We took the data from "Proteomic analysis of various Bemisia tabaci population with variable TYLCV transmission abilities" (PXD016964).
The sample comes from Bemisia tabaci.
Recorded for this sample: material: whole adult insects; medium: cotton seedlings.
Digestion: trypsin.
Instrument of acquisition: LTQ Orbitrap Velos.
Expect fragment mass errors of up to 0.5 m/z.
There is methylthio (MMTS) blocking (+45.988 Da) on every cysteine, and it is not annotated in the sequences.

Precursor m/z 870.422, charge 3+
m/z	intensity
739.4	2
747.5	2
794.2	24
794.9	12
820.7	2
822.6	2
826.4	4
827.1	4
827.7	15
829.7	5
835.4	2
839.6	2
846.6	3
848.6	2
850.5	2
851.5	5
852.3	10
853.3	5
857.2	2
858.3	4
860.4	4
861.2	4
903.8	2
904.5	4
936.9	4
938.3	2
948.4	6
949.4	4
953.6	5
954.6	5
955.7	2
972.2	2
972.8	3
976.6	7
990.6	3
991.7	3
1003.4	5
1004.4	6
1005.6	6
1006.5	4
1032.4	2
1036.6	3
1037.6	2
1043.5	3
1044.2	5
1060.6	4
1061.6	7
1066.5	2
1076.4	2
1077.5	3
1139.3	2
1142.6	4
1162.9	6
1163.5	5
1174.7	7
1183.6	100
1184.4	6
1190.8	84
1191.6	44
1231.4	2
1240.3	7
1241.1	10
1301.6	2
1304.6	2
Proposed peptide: KGFCFIQFDDDSVAYQVLKDPK
Estimated confidence: 0.90
Molecular formula: C119H177N27O35S2
Theoretical neutral mass: 2608.2342 Da
Matched intensity: 29%
Bond coverage: 5 of 21
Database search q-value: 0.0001
Protein match: RRM domain-containing protein (BEMITA_LOCUS14165, A0A9P0AP47)
Precursor neutral mass: 2608.244 Da
Identified fragments:
y7	827.7
b7-H2O	852.3
b7-H2O M+1	853.3
y8	990.6
y9	1061.6
b20(2+)	1183.6
y21(2+)	1241.1